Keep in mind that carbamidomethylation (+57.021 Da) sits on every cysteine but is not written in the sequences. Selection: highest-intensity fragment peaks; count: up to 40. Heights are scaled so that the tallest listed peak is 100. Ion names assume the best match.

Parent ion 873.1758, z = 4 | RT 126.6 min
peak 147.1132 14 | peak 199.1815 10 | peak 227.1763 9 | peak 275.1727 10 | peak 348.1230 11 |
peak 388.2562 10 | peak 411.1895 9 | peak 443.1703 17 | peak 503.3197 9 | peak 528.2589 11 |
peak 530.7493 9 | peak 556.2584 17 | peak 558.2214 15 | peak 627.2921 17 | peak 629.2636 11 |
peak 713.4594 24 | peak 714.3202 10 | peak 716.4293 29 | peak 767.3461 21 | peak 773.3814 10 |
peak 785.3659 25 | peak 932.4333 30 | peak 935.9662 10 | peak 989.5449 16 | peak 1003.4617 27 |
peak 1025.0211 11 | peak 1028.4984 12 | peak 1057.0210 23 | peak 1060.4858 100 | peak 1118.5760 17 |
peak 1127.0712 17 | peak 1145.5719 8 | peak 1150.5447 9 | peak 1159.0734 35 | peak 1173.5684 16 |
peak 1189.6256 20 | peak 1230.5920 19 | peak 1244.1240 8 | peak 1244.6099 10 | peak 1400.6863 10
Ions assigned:
y1: 147.1132
y5: 503.3197
y7: 713.4594
y17(2+): 935.9662
y19(2+): 1028.4984
y20(2+): 1057.0210
y22(2+): 1159.0734
y24(2+): 1244.1240
b4: 443.1703
b5: 556.2584
b6: 627.2921
b7: 714.3202
b8: 785.3659
b9: 932.4333
b10: 1003.4617
b11: 1060.4858
b11(2+): 530.7493
b12: 1173.5684
b13: 1230.5920
y20-CH4SO(2+): 1025.0211
y22-CH4SO(2+): 1127.0712
y22-NH3(2+): 1150.5447
b8-H2O: 767.3461
a5: 528.2589
a12: 1145.5719
Putative peptide: SSMHLASAFAGIGFGNAGVHLCHGM(ox)SYPISGLVK - 90%
PTMs: oxidation on M25
Formula: C154H237N43O44S3
Matched intensity: 72%
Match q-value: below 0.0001
From protein: Hydroxyacid-oxoacid transhydrogenase, mitochondrial (Adhfe1, Q4QQW3)
Location: 308-341
Species: Rattus norvegicus
Precursor neutral mass: 3488.674 Da
Order not shown by the fragments: S1-H4, N16-A17, G18-Y27, P28-I29, S30-V33

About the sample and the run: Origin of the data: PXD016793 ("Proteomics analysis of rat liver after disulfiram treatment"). The sample analysed here came from Rattus norvegicus. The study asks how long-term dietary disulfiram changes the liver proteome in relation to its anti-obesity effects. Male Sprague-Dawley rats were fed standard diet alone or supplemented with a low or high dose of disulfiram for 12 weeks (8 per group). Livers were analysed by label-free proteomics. Conditions of this sample: strain: Sprague-Dawley; material: liver; treatment: none (standard diet alone); dose: 0 mg/kg body weight; medium: standard diet; time: 12 weeks. Cleavage enzyme: trypsin. Acquisition: HCD on Q Exactive.